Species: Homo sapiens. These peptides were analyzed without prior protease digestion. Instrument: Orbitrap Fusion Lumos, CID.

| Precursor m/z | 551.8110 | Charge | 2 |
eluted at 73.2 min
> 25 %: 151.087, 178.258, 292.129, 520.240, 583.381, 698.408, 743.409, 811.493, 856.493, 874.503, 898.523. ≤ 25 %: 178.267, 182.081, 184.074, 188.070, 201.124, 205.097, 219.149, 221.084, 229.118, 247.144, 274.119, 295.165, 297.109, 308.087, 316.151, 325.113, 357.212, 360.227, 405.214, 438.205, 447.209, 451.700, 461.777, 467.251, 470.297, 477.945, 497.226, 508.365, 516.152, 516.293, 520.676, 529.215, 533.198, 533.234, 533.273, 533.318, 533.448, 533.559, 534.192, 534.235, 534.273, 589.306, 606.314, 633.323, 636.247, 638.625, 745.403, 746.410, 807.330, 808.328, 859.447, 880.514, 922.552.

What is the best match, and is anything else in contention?
VEKLLDLSW [99%]

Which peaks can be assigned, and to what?
y1 205.10
y2 292.13
y3 405.21
y4 520.24
y5 633.32
y6 746.41
y7 874.50
b2 229.12
b3 357.21
b4 470.30
b5 583.38
b6 698.41
b7 811.49
b8 898.52
y2-H2O 274.12
y7-H2O 856.49
b8-H2O 880.51
a2 201.12
int. DLS 316.15

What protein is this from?
Protein mono-ADP-ribosyltransferase PARP4 (PARP4, Q9UKK3), residues 1281 to 1289.

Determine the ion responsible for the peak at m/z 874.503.
Assignment for m/z 874.503: y7, i.e. the last 7 residues (KLLDLSW), charge 1+.